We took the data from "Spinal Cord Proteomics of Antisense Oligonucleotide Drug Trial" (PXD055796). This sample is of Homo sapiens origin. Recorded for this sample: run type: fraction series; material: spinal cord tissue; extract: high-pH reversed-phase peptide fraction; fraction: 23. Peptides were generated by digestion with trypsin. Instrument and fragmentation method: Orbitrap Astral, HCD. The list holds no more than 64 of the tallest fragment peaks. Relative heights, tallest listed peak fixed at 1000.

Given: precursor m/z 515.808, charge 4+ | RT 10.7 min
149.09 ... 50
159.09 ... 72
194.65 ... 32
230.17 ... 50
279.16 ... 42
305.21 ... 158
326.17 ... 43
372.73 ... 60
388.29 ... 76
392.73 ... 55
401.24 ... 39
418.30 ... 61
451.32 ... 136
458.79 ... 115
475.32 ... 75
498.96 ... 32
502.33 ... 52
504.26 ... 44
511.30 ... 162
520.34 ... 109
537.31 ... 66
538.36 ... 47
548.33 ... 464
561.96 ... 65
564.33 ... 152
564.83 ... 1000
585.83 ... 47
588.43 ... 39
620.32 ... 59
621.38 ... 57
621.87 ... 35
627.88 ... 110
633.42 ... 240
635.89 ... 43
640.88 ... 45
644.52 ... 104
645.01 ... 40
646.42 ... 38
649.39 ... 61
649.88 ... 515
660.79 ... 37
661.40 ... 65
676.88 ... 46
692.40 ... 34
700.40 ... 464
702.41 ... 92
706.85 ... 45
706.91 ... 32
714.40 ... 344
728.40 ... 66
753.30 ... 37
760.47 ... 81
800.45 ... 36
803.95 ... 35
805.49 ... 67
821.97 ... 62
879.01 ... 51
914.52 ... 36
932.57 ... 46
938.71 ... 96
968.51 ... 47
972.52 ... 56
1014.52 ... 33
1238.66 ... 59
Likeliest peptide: (+304.21)-LGWVRPDLGELS(-18.01)K(+304.21)
Est. probability: 90%
Intensity explained: 62%
Protein: NADH dehydrogenase [ubiquinone] 1 alpha subcomplex subunit 8 (NDUFA8, P51970)
Order taken from the database: P6-D7
Identified fragments:
| m/z | ion |
|---|---|
| 451.32 | y1 |
| 520.34 | y2 |
| 633.42 | y3 |
| 932.57 | y6 |
| 700.40 | y10(2+) |
| 821.97 | y12(2+) |
| 418.30 | b1 |
| 475.32 | b2 |
| 661.40 | b3 |
| 760.47 | b4 |
| 458.79 | b5(2+) |
| 564.83 | b7(2+) |
| 621.38 | b8(2+) |
| 649.88 | b9(2+) |
| 714.40 | b10(2+) |
| 502.33 | y2-H2O |
| 372.73 | y4-H2O(2+) |
| 401.24 | y5-H2O(2+) |
| 564.33 | y8-NH3(2+) |
| 640.88 | b9-H2O(2+) |
| 511.30 | prec-H2O(4+) |
| 326.17 | internal PDL |
| 159.09 | imm(W) |
| 305.21 | whole tag |